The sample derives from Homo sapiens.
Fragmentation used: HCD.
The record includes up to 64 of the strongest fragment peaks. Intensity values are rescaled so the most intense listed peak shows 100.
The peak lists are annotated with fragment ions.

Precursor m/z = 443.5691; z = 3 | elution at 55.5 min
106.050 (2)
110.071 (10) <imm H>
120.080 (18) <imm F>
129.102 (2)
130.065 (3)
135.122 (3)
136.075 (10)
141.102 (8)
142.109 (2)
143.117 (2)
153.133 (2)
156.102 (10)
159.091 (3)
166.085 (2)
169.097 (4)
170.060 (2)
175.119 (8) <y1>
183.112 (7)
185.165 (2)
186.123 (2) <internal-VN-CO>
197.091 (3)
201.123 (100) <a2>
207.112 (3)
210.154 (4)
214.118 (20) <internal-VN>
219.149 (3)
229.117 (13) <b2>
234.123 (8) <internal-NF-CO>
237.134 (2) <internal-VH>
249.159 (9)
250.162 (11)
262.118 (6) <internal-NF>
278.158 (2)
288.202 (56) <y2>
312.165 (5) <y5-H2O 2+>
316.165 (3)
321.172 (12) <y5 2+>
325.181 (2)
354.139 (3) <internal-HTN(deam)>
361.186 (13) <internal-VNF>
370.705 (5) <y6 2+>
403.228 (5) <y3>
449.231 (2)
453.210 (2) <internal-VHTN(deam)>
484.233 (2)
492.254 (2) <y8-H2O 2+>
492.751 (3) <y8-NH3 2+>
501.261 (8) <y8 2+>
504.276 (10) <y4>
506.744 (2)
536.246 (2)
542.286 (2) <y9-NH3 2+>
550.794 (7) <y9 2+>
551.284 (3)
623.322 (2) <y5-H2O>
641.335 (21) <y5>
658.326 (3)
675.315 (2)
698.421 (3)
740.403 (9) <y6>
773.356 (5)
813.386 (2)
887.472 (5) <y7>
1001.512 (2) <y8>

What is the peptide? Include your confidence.
DIVNFVHTN(deam)LR - 99%

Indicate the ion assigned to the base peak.
It is a2 at m/z 201.123: the first 2 residues (DI), charge 1+, minus CO.

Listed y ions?
y1, y2, y3, y4, y5, y6, y7, y8 and y9.

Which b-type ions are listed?
b2.